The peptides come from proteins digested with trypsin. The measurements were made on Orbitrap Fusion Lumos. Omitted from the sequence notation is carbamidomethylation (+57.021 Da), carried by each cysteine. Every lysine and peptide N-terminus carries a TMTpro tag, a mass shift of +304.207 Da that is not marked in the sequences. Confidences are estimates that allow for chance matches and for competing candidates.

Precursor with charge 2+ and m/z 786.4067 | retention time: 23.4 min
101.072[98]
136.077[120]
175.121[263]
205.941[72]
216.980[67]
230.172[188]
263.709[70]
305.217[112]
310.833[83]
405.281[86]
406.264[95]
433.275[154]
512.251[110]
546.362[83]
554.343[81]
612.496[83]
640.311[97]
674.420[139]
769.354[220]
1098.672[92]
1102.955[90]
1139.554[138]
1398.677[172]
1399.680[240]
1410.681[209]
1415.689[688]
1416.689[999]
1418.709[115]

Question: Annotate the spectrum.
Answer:
175.121 → y1 +R
512.251 → y4 +SSY
640.311 → y5 +Q
769.354 → y6 +E
433.275 → b1 +Q
546.362 → b2 +L
674.420 → b3 +Q
405.281 → a1
101.072 → imm Q
136.077 → imm Y
305.217 → whole tag

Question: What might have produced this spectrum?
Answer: {"QLQEEQSSYR": "99%"}

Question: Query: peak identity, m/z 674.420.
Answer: m/z 674.420 corresponds to b3, i.e. the first 3 residues (QLQ), charge 1+.

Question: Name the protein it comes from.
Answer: Rootletin (Crocc, Q8CJ40), residues 149 to 158.